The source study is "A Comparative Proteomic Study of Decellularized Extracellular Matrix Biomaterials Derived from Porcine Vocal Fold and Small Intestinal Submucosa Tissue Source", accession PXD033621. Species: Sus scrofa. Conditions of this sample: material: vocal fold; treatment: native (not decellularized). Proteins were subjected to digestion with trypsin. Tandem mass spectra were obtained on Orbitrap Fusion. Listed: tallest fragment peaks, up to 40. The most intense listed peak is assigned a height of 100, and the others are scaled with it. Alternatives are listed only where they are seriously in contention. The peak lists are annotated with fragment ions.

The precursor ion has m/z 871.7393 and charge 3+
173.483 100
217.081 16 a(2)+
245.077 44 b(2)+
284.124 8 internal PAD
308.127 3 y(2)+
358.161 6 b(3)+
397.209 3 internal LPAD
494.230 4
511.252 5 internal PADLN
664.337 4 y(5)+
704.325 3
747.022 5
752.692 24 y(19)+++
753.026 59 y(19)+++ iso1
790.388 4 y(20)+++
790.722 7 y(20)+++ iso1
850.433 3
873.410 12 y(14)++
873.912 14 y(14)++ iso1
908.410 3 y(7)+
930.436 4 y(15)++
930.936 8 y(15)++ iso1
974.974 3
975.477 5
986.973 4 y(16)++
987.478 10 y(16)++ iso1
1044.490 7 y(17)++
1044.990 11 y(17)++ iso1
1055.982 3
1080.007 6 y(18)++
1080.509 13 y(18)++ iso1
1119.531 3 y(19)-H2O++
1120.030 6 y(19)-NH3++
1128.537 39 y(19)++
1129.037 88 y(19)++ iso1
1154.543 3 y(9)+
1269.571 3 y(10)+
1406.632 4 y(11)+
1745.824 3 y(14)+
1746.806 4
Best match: DELPADLNPLEHDFVEDKEVC(+58.01)K
Confidence: 99%
Modifications: carboxymethylation on C21
Formula: C113H173N27O42S
Calculated mass: 2612.1952 Da
Precursor mass error: +0.3 ppm
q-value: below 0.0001
Observed mass: 2612.196 Da
Order not shown by the fragments: D1-E2, P9-E11, F14-V15, E16-D17, K18-V20, C21-K22